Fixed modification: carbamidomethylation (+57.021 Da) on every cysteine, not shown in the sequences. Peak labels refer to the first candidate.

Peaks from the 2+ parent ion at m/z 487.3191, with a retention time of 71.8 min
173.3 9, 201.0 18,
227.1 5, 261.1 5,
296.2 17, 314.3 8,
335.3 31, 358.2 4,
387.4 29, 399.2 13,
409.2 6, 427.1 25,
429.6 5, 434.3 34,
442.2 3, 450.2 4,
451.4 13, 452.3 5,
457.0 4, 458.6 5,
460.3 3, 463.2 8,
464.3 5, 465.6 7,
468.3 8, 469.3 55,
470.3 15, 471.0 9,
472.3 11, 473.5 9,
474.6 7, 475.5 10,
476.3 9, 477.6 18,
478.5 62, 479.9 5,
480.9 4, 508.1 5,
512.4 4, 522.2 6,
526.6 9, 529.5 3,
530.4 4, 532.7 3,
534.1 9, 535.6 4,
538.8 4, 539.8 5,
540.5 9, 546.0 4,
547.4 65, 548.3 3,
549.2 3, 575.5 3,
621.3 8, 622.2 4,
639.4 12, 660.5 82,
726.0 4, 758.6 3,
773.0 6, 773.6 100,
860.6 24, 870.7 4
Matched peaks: 335.3 -> y3, 434.3 -> y4, 547.4 -> y5, 660.5 -> y6, 773.6 -> y7, 387.4 -> y7^2, 860.6 -> y8, 201.0 -> b2, 314.3 -> b3, 427.1 -> b4, 540.5 -> b5, 639.4 -> b6, 529.5 -> y5-H2O, 530.4 -> y5-NH3, 296.2 -> b3-H2O, 621.3 -> b6-H2O, 173.3 -> a2, 478.5 -> prec-H2O^2, 548.3 -> y5 isotope, 622.2 -> b6-H2O isotope
Best match: ISIIIVSTK [almost certain]
Modifications: none | Elemental formula: C45H84N10O13 | Calculated monoisotopic mass: 972.6219 Da | Intensity explained: 62% | Backbone bonds with an ion: 6 of 8 | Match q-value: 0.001 | Protein match: F-actin-capping protein subunit alpha (CAP1, P28495)

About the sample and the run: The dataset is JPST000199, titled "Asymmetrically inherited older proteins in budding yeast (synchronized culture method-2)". Sample origin: Saccharomyces cerevisiae. The study seeks yeast proteins whose older copies are preferentially retained by mother cells at division, which may contribute to replicative aging. Virgin G1 cells were grown through one synchronized cycle while newly synthesized proteins were labelled with stable-isotope amino acids; mother and daughter cells were then separated and their proteomes analysed in three datasets, each fractionated. Recorded for this sample: run type: fraction series; material: mother cells; time: one synchronized cell cycle from virgin G1 cells; fraction: 23. Protease: trypsin. Acquisition instrument: LTQ Orbitrap. Fragments were measured at unit resolution, so match them within 0.5 m/z.